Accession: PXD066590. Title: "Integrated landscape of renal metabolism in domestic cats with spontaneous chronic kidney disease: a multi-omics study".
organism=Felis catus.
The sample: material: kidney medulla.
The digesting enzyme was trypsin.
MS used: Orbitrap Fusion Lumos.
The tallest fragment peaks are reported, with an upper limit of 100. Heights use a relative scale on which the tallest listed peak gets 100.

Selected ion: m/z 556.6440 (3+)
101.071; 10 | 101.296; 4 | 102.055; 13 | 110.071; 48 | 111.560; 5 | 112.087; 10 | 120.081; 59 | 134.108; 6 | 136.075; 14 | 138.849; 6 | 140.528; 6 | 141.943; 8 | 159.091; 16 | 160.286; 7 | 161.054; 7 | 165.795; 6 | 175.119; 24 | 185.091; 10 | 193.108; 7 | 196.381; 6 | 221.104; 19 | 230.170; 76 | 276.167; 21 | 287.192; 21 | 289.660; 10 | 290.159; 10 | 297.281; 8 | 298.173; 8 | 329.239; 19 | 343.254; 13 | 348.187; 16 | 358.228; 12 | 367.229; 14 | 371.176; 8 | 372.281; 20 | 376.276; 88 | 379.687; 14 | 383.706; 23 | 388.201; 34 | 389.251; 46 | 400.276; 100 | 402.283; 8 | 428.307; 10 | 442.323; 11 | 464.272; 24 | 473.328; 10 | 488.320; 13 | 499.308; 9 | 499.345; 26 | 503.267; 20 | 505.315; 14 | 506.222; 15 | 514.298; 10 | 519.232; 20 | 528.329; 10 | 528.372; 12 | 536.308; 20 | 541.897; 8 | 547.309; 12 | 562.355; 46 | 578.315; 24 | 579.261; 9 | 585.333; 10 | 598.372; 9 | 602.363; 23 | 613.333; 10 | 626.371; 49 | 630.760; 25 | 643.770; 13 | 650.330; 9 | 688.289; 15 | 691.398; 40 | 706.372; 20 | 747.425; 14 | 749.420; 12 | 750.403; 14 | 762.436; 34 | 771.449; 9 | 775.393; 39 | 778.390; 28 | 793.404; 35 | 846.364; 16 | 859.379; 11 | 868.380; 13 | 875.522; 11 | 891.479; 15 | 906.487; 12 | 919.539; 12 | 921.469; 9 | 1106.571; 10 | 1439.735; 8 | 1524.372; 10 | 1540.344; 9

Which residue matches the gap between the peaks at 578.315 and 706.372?
With a residue mass of 128.059, glutamine (Q) matches the gap of 128.057.

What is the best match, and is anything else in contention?
(tmt)-SFNQSLAEWK(tmt)
P(correct): 99%
Competing matches: nothing close

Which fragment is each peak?
m/z 101.071: imm. Q
m/z 102.055: imm. E
m/z 120.081: imm. F
m/z 159.091: imm. W
m/z 230.170: tag ion
m/z 376.276: y1
m/z 464.272: b2
m/z 562.355: y2
m/z 578.315: b3
m/z 691.398: y3
m/z 706.372: b4
m/z 762.436: y4
m/z 775.393: b5-H2O
m/z 793.404: b5
m/z 875.522: y5
m/z 906.487: b6
m/z 1106.571: b8

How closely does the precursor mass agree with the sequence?
The computed m/z is 556.6434; the error is therefore +1.0 ppm.

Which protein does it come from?
Sodium/potassium-transporting ATPase subunit beta-3 (FGF2, A0ABI7XL41), residues 159 to 168.

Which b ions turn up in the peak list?
b2, b3, b4, b5, b6 and b8.